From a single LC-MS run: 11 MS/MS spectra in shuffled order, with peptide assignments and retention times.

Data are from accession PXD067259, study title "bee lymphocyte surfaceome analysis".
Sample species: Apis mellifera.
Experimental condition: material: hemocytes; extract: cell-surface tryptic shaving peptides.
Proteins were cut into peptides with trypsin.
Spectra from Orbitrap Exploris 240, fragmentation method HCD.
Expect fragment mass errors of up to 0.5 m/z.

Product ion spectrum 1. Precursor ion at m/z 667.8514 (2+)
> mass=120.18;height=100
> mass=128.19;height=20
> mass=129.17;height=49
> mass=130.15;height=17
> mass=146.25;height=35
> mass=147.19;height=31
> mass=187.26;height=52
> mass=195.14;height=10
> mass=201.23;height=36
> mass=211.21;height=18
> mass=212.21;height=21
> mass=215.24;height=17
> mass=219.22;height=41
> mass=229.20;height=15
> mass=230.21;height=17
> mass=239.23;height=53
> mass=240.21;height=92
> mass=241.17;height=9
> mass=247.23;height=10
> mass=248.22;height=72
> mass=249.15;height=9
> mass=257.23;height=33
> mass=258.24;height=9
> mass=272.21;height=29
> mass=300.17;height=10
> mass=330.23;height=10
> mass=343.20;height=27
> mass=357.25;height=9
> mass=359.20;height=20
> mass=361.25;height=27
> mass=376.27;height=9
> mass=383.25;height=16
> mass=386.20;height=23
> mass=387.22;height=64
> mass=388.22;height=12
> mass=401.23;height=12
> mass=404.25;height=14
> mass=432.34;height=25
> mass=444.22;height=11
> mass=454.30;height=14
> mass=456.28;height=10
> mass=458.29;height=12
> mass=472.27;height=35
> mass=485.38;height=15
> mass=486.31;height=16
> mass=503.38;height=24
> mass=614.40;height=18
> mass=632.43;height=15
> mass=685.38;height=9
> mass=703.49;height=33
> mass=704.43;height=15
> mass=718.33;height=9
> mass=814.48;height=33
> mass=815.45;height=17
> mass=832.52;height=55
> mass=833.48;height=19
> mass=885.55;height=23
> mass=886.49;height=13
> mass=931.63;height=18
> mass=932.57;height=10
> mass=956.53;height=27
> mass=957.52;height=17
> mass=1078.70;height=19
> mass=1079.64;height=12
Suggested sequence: QQFVEAEAAITK
Posterior probability: 99%
Matched peaks: {"120.18": "immonium F", "129.17": "y1-H2O", "147.19": "y1", "229.20": "a2", "230.21": "y2-H2O", "239.23": "b2-H2O", "240.21": "b2-NH3", "248.22": "y2", "257.23": "b2", "361.25": "y3", "376.27": "a3", "386.20": "b3-H2O", "387.22": "b3-NH3", "388.22": "b3-NH3 isotope", "404.25": "b3", "432.34": "y4", "485.38": "y5-H2O or b4-H2O", "486.31": "b4-NH3", "503.38": "b4 or y5", "614.40": "b5-H2O or y6-H2O", "632.43": "b5 or y6", "685.38": "b6-H2O", "703.49": "y7", "704.43": "y7 isotope", "814.48": "b7-H2O", "832.52": "y8", "833.48": "y8 isotope", "885.55": "b8-H2O", "931.63": "y9", "932.57": "y9 isotope", "956.53": "b9-H2O", "1078.70": "y10", "1079.64": "y10 isotope"}
tR = 22.3 min

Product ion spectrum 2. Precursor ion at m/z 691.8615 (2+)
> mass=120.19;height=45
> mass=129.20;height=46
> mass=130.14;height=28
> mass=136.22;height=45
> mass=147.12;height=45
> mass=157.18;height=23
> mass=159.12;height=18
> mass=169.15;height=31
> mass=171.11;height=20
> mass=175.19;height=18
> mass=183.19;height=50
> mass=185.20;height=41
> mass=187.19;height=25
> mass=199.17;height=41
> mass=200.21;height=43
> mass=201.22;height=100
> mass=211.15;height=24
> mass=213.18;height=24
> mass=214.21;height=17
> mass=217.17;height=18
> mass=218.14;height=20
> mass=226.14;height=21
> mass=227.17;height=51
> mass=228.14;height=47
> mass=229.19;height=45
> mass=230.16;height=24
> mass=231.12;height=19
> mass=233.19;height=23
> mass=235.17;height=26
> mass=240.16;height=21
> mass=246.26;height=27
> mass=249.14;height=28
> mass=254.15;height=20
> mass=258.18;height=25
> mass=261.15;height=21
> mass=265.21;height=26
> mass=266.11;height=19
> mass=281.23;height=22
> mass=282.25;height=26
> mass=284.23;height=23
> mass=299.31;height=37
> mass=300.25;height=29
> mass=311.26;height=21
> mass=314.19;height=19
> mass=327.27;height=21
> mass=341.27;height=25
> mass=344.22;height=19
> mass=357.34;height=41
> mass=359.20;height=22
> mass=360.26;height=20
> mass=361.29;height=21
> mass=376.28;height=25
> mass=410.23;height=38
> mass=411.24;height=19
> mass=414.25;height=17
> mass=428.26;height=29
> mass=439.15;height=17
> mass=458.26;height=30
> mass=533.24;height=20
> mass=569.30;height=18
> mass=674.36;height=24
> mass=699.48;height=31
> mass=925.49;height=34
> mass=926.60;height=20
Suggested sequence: VEDNPELQTPIK
Posterior probability: 98%
Matched peaks: {"129.20": "y1-H2O", "147.12": "y1", "201.22": "a2", "211.15": "b2-H2O", "344.22": "b3", "357.34": "y3", "458.26": "b4 or y4", "699.48": "y6", "925.49": "y8 or b8"}
tR = 20.1 min

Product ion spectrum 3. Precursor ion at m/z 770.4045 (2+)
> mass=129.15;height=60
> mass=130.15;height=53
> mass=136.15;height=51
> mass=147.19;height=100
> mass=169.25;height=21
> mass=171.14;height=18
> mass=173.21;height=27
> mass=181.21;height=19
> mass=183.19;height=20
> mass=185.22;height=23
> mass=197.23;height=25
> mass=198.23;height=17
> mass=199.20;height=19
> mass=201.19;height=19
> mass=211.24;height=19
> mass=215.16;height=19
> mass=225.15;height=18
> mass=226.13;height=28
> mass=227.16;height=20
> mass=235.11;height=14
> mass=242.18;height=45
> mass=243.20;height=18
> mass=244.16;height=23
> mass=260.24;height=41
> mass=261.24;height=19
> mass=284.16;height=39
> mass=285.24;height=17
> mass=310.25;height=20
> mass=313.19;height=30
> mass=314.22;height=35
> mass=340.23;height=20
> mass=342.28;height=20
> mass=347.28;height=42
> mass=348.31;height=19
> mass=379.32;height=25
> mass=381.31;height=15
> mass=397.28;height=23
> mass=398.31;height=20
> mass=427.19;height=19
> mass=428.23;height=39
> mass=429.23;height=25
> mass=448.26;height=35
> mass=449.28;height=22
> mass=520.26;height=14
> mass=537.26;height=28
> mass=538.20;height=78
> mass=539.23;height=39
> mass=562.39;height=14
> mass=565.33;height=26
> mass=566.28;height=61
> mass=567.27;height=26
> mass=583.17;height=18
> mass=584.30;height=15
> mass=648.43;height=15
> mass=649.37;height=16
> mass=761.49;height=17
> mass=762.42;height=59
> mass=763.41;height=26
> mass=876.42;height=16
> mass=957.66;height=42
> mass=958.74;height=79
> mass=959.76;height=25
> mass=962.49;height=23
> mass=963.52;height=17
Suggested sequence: QDSDHPVLSLTSLK
Posterior probability: 99%
Matched peaks: {"129.15": "y1-H2O", "147.19": "y1", "226.13": "b2-H2O", "242.18": "y2-H2O", "244.16": "b2", "260.24": "y2", "313.19": "b3-H2O", "314.22": "b3-NH3", "347.28": "y3", "428.23": "b4-H2O", "448.26": "y4", "565.33": "b5-H2O", "566.28": "b5-NH3", "567.27": "b5-NH3 isotope", "583.17": "b5", "648.43": "y6", "957.66": "y9", "962.49": "b9-NH3", "963.52": "b9-NH3 isotope"}
tR = 30.4 min

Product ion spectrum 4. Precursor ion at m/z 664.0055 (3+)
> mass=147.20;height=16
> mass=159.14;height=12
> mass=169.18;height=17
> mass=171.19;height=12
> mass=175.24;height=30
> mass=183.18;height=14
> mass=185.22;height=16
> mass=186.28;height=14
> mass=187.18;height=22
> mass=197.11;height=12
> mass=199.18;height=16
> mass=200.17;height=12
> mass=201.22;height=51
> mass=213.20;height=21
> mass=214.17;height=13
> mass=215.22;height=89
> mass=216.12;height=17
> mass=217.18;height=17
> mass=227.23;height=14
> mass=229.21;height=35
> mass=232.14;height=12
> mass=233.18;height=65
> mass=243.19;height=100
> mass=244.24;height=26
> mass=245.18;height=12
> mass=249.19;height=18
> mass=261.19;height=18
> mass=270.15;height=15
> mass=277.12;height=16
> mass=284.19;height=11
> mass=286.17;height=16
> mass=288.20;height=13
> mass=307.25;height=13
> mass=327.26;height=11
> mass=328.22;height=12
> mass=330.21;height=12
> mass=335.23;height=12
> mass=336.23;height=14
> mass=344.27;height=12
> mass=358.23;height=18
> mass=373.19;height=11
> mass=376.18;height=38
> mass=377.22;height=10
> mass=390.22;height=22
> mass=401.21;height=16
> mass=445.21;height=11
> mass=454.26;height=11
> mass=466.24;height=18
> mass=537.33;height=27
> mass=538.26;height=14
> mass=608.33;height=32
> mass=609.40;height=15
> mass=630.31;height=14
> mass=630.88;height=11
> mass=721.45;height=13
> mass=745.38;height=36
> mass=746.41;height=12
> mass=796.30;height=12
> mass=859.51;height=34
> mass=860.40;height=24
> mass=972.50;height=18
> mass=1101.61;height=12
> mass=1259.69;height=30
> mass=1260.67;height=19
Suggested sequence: IEFIDIGTEINHAAAYGR
Posterior probability: 99%
Matched peaks: {"175.24": "y1", "215.22": "a2", "232.14": "y2", "243.19": "b2", "373.19": "y7++ or b3-NH3", "390.22": "b3", "466.24": "y4", "537.33": "y5", "608.33": "y6", "609.40": "y6 isotope", "630.31": "y12++", "745.38": "y7", "746.41": "y7 isotope", "859.51": "y8", "860.40": "y8 isotope", "972.50": "y9", "1101.61": "y10", "1259.69": "y12", "1260.67": "y12 isotope"}
tR = 46.1 min

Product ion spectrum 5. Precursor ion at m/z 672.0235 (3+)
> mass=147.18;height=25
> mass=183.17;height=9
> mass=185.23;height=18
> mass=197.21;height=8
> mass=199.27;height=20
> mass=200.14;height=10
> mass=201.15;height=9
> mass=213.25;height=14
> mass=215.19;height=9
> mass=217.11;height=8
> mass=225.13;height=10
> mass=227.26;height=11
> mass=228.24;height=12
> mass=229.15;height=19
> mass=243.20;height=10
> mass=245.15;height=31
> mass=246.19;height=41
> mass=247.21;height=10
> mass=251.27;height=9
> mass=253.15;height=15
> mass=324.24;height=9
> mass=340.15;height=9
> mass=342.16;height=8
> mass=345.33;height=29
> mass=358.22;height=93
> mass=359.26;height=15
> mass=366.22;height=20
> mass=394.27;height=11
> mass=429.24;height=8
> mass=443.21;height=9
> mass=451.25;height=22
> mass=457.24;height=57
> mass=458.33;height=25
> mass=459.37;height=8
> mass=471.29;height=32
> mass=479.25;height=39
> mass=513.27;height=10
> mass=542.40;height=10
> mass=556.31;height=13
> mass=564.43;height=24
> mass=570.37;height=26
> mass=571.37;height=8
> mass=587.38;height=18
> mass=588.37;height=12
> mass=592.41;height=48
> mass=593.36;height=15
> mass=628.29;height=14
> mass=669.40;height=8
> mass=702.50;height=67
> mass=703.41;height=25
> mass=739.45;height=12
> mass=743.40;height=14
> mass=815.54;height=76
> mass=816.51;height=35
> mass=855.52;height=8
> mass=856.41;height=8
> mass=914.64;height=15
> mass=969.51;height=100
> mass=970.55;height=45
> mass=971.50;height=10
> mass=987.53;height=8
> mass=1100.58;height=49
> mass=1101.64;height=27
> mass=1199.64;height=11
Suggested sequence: LLDHIFDDMVIDELVVK
Posterior probability: 99%
Matched peaks: {"147.18": "y1", "199.27": "a2", "227.26": "b2", "228.24": "y2-H2O", "246.19": "y2", "324.24": "b3-H2O", "342.16": "b3", "345.33": "y3", "479.25": "b4", "564.43": "a5", "570.37": "y5-NH3", "571.37": "y5-NH3 isotope", "587.38": "y5", "592.41": "b5", "593.36": "b5 isotope", "702.50": "y6", "703.41": "y6 isotope", "739.45": "b6", "815.54": "y7", "816.51": "y7 isotope", "914.64": "y8", "969.51": "b8", "970.55": "b8 isotope", "1100.58": "b9", "1101.64": "b9 isotope", "1199.64": "b10"}
tR = 50.2 min

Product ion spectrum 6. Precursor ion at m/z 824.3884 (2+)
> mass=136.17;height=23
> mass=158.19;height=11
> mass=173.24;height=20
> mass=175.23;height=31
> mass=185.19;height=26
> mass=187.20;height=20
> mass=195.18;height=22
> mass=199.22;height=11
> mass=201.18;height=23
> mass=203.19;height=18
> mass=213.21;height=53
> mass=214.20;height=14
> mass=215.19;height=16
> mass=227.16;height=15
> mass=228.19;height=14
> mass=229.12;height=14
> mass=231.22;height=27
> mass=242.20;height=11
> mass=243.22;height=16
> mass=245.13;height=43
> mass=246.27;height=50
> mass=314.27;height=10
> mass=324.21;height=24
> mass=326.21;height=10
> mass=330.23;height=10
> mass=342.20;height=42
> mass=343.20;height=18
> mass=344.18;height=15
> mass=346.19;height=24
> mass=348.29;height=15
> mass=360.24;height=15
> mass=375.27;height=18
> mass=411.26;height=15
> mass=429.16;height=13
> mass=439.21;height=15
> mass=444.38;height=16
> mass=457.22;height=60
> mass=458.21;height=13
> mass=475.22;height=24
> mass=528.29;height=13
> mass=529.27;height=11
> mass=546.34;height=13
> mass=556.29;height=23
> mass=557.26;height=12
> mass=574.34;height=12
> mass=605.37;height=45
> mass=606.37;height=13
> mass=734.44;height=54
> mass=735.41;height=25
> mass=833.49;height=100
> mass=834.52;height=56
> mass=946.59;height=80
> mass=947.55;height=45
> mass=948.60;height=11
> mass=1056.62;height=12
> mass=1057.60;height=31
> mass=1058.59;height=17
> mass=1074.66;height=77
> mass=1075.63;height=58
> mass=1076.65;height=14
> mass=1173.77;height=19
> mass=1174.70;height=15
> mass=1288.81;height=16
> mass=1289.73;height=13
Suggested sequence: ETEDVQIVETEEAR
Posterior probability: 99%
Matched peaks: {"158.19": "y1-NH3", "175.23": "y1", "203.19": "a2", "213.21": "b2-H2O", "231.22": "b2", "246.27": "y2", "342.20": "b3-H2O", "360.24": "b3", "375.27": "y3", "457.22": "b4-H2O", "458.21": "b4-H2O isotope", "475.22": "b4", "546.34": "a5", "556.29": "b5-H2O", "574.34": "b5", "605.37": "y5", "606.37": "y5 isotope", "734.44": "y6", "735.41": "y6 isotope", "833.49": "y7", "834.52": "y7 isotope", "946.59": "y8", "947.55": "y8 isotope", "1056.62": "y9-H2O", "1057.60": "y9-NH3", "1058.59": "y9-NH3 isotope", "1074.66": "y9", "1075.63": "y9 isotope", "1173.77": "y10", "1174.70": "y10 isotope", "1288.81": "y11", "1289.73": "y11 isotope"}
tR = 19.7 min

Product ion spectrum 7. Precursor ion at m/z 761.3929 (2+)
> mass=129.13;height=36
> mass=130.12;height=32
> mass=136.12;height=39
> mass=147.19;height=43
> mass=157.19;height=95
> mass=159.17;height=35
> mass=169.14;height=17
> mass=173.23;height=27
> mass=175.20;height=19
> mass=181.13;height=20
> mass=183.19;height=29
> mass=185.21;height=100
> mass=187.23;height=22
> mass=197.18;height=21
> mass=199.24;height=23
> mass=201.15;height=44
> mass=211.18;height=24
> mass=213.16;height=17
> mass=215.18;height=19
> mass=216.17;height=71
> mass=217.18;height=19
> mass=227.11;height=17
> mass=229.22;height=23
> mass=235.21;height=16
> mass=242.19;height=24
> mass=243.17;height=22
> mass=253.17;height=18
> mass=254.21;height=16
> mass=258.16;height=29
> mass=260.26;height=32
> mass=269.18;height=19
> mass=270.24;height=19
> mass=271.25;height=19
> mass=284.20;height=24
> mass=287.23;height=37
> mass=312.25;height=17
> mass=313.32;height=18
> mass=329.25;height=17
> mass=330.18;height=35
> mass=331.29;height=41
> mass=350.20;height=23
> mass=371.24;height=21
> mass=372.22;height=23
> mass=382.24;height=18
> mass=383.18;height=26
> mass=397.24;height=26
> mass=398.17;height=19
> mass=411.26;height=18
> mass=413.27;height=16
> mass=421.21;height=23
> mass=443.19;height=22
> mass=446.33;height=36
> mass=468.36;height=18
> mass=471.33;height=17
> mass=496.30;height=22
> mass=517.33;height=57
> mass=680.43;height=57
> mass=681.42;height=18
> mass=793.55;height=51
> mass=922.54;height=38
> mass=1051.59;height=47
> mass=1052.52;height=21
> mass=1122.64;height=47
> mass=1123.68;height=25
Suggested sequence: LASQAEELYADALK
Posterior probability: 99%
Matched peaks: {"129.13": "y1-H2O", "136.12": "immonium Y", "147.19": "y1", "157.19": "a2", "185.21": "b2", "242.19": "y2-H2O", "260.26": "y2", "313.32": "y3-H2O", "331.29": "y3", "372.22": "a4", "382.24": "b4-H2O", "383.18": "b4-NH3", "397.24": "y7++", "446.33": "y4", "471.33": "b5", "517.33": "y5", "680.43": "y6", "681.42": "y6 isotope", "793.55": "y7", "922.54": "y8", "1051.59": "y9", "1052.52": "y9 isotope", "1122.64": "y10", "1123.68": "y10 isotope"}
tR = 34.8 min

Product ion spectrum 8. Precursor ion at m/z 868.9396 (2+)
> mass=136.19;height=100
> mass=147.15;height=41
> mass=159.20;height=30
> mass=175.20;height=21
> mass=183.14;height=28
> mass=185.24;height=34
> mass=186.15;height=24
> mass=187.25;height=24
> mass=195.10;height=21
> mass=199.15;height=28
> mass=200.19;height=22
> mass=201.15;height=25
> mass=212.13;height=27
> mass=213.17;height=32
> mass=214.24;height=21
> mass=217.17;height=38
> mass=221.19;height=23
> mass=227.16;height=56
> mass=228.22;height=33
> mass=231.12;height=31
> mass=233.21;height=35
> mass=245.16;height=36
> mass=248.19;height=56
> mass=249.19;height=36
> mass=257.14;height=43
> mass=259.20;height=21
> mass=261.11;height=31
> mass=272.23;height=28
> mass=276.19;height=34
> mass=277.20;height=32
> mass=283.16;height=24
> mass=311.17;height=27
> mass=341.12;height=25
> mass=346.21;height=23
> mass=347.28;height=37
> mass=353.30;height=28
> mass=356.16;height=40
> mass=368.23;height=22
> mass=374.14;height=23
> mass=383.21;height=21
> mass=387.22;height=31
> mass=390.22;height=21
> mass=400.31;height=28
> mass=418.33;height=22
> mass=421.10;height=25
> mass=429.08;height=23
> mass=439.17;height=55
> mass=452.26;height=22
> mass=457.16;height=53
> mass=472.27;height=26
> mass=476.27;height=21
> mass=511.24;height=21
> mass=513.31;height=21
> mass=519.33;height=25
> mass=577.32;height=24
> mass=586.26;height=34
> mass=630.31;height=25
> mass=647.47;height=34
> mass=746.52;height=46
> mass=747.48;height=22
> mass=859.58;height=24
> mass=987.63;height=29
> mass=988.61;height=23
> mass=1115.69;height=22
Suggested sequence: EDETFQQIVQTAVTK
Posterior probability: 99%
Matched peaks: {"147.15": "y1", "217.17": "a2", "227.16": "b2-H2O", "245.16": "b2", "248.19": "y2", "346.21": "a3", "347.28": "y3", "356.16": "b3-H2O", "374.14": "b3", "400.31": "y4-H2O", "418.33": "y4", "457.16": "b4-H2O", "519.33": "y5", "630.31": "y6-NH3", "647.47": "y6", "746.52": "y7", "747.48": "y7 isotope", "859.58": "y8", "987.63": "y9", "988.61": "y9 isotope", "1115.69": "y10"}
tR = 42.8 min

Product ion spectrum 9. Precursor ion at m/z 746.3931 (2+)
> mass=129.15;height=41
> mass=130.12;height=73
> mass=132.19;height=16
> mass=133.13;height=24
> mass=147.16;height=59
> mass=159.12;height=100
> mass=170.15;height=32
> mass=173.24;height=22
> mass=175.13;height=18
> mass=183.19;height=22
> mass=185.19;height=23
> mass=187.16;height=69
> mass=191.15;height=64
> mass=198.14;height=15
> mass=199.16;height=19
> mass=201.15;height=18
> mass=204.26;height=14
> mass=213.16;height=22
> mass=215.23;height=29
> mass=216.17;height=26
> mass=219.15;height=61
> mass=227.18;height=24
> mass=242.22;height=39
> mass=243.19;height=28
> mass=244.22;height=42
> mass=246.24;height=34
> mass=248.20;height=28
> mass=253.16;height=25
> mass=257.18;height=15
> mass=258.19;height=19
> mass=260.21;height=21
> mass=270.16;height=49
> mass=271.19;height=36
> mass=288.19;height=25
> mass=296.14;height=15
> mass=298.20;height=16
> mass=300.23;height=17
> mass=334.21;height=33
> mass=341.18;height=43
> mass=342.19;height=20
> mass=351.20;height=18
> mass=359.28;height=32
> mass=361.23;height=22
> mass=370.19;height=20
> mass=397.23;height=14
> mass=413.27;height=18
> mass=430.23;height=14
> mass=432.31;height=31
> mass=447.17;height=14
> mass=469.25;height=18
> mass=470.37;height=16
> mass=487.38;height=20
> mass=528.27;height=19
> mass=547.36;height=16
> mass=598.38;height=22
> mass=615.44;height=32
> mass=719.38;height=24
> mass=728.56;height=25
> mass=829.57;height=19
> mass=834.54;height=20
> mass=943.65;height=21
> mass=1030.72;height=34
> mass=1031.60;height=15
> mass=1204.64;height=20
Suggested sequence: FADQSNTIQQLVK
Posterior probability: 99%
Matched peaks: {"129.15": "y1-H2O", "130.12": "y1-NH3", "147.16": "y1", "191.15": "a2", "201.15": "b2-H2O", "219.15": "b2", "246.24": "y2", "334.21": "b3", "359.28": "y3", "487.38": "y4", "598.38": "y5-NH3", "615.44": "y5", "728.56": "y6", "829.57": "y7", "943.65": "y8", "1030.72": "y9", "1031.60": "y9 isotope"}
tR = 29.9 min

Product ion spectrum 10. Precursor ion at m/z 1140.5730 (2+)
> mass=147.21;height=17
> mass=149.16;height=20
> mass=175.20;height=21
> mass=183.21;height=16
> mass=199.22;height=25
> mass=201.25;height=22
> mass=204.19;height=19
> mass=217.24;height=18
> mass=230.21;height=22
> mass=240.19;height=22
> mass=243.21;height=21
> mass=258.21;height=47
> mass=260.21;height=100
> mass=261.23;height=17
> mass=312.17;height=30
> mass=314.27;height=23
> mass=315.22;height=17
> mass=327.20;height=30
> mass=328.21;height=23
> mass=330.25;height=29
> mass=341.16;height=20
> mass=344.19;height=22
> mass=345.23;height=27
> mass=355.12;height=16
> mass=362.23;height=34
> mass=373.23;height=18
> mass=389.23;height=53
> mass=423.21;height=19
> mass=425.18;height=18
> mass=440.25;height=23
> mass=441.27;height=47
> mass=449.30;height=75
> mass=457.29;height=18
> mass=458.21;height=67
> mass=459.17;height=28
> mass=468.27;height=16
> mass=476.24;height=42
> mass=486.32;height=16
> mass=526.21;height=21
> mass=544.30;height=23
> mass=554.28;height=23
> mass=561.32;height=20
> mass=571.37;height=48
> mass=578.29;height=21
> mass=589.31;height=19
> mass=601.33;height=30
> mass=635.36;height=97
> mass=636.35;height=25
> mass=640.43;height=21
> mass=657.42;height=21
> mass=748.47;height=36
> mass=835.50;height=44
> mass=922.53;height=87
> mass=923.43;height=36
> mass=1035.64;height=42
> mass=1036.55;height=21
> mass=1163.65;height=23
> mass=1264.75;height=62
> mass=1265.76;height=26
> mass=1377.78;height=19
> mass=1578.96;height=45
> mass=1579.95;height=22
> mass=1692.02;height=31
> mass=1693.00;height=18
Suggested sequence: MQESILSNLTQISSLGESSQK
Posterior probability: 99%
Matched peaks: {"147.21": "y1", "243.21": "b2-NH3", "258.21": "y2-NH3", "260.21": "b2", "344.19": "y3-H2O", "345.23": "y3-NH3", "362.23": "y3", "389.23": "b3", "449.30": "y4", "458.21": "b4-H2O", "476.24": "b4", "561.32": "a5 or y5-NH3", "571.37": "b5-H2O", "578.29": "y5", "589.31": "b5", "635.36": "y6", "636.35": "y6 isotope", "748.47": "y7", "835.50": "y8", "922.53": "y9", "923.43": "y9 isotope", "1035.64": "y10", "1036.55": "y10 isotope", "1163.65": "y11", "1264.75": "y12", "1265.76": "y12 isotope", "1377.78": "y13", "1578.96": "y15", "1579.95": "y15 isotope", "1692.02": "y16", "1693.00": "y16 isotope"}
tR = 48.8 min

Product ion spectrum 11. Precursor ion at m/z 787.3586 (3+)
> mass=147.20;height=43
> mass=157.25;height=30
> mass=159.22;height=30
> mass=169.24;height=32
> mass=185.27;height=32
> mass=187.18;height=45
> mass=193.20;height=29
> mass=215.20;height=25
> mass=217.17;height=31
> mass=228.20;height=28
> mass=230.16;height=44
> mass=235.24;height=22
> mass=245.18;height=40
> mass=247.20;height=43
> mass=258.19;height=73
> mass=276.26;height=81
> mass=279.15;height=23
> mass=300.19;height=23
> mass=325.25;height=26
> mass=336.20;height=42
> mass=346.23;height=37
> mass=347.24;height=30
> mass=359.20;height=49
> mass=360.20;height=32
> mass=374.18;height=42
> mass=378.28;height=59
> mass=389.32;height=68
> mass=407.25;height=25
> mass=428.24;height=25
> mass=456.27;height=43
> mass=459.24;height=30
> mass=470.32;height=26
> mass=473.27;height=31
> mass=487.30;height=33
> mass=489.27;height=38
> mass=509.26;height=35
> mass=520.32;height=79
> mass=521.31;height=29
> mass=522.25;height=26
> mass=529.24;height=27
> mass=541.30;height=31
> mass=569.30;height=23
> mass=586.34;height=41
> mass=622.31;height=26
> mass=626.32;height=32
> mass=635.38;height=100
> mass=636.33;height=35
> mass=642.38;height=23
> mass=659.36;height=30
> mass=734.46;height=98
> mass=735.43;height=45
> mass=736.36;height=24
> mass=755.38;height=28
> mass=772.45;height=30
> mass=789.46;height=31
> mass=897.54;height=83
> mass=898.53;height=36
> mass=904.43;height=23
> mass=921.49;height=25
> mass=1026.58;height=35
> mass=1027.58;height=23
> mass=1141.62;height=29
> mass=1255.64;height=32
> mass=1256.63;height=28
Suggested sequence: VSDGNLGYDALNDEYVDMIEK
Posterior probability: 99%
Matched peaks: {"147.20": "y1", "159.22": "a2", "187.18": "b2", "276.26": "y2", "359.20": "b4", "389.32": "y3", "456.27": "b5-NH3", "473.27": "b5", "520.32": "y4", "521.31": "y4 isotope", "569.30": "b6-NH3", "586.34": "b6", "626.32": "b7-NH3", "635.38": "y5", "636.33": "y5 isotope", "734.46": "y6", "735.43": "y6 isotope", "789.46": "b8-NH3", "897.54": "y7", "898.53": "y7 isotope", "904.43": "b9-NH3", "921.49": "b9", "1026.58": "y8", "1027.58": "y8 isotope", "1141.62": "y9", "1255.64": "y10", "1256.63": "y10 isotope"}
tR = 45.5 min